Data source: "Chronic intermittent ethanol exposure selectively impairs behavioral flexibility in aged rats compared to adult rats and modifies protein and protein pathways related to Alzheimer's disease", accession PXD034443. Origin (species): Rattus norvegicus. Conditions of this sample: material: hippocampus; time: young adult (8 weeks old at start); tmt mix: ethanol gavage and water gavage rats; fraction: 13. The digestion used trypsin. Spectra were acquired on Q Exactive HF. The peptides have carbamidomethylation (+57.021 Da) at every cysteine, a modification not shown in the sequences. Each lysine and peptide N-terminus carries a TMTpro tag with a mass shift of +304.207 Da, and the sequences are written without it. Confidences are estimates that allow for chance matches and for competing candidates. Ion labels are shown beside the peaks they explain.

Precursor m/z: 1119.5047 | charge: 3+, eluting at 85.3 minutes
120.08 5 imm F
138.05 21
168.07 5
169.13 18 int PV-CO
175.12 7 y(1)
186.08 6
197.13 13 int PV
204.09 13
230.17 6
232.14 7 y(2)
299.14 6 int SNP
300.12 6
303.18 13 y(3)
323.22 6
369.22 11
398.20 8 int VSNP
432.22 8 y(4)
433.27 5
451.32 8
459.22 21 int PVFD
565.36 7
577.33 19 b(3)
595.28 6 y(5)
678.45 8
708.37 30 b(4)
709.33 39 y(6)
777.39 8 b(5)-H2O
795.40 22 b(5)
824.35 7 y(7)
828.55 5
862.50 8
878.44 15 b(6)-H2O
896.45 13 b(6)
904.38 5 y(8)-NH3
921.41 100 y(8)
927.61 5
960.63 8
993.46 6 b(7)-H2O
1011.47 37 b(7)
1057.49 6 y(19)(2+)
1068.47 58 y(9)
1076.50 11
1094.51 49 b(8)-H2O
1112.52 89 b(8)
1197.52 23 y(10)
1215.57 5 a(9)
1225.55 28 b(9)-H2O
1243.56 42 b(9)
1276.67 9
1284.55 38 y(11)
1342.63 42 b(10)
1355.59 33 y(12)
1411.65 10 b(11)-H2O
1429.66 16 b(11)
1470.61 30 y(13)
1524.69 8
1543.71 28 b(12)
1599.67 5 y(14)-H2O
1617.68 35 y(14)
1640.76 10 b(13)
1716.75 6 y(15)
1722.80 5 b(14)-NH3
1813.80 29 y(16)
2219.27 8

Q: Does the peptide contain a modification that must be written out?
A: No.

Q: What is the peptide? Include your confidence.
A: GSQMSTDTMVSNPVFDASEFPDNYEAGR 0.99